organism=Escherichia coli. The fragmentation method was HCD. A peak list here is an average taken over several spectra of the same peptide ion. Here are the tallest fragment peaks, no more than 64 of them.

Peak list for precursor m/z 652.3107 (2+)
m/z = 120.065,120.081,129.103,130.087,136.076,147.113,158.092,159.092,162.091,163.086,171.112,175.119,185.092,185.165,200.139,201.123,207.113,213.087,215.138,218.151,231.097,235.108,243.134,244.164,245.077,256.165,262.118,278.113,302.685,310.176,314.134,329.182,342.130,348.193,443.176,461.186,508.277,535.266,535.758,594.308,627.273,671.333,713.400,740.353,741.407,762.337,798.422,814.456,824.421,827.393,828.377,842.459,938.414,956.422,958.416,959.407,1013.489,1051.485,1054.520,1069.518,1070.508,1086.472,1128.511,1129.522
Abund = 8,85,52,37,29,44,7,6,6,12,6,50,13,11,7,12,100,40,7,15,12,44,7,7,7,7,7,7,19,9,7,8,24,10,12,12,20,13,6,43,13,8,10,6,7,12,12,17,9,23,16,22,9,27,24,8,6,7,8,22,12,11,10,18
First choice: SFLESLGSDQAK with a sodium ion in place of a proton (+21.982 Da); the site is not settled (99%)
Protein match: Chaperone protein HtpG (htpG, P0A6Z3)
Assignments: 147.113: y(1), 218.151: y(2), 627.273: y(6), 740.353: y(7), 827.393: y(8), 956.422: y(9), 1069.518: y(10), 535.266: y(10)²⁺, 235.108: b(2), 348.193: b(3), 958.416: b(9), 1086.472: b(10), 129.103: y(1)-H2O, 130.087: y(1)-NH3, 200.139: y(2)-H2O, 201.123: y(2)-NH3, 329.182: y(3)-NH3, 938.414: y(9)-H2O, 207.113: a(2), 171.112: internal LG, 215.138: internal LE-CO, 243.134: internal LE, 120.081: immonium F, 535.758: y(10)²⁺+i, 959.407: b(9)+i, 1070.508: y(10)+i